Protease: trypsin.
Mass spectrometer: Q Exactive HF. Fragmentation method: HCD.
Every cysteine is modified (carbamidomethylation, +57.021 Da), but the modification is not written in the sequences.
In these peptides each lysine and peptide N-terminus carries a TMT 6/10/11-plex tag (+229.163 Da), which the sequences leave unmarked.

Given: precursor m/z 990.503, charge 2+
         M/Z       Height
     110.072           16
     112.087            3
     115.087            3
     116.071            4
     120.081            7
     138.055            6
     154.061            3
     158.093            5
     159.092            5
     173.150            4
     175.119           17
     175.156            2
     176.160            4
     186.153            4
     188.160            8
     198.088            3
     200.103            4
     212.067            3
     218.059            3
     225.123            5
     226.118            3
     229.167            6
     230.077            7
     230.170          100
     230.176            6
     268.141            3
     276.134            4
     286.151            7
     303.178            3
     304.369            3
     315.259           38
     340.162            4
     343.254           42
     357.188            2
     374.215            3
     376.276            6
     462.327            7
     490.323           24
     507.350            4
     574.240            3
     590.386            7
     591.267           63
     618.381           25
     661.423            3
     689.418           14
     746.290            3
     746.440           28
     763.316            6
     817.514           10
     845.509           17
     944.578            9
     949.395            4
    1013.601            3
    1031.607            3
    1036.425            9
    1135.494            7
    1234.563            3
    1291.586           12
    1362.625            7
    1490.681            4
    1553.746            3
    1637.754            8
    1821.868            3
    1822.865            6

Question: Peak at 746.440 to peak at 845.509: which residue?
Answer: That is a gap of 99.069, so it matches valine (V) (residue mass 99.068).

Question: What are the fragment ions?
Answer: y1 +R = 175.119 | y2 +Q = 303.178 | y3 +A = 374.215 | y5 +GC = 591.267 | y7 +GD = 763.316 | y8 +W = 949.395 | y9 +S = 1036.425 | y10 +V = 1135.494 | y11 +V = 1234.563 | y12 +G = 1291.586 | y13 +A = 1362.625 | y14 +Q = 1490.681 | y15 +F = 1637.754 | b1 +I = 343.254 | b2 +F = 490.323 | b3 +Q = 618.381 | b4 +A = 689.418 | b5 +G = 746.440 | b6 +V = 845.509 | b7 +V = 944.578 | b8 +S = 1031.607 | y1-NH3 = 158.093 | y2-NH3 = 286.151 | y3-NH3 = 357.188 | y5-NH3 = 574.240 | y7-NH3 = 746.290 | b8-H2O = 1013.601 | a1 = 315.259 | a2 = 462.327 | a3 = 590.386 | a4 = 661.423 | a6 = 817.514 | int(QA) = 200.103 | int(GC) = 218.059 | int(GDG) = 230.077 | int(FQ) = 276.134 | immonium R-NH3 = 112.087 | immonium F = 120.081 | immonium W = 159.092 | intact tag = 230.170

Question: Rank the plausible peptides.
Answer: IFQAGVVSWGDGCAQR 99%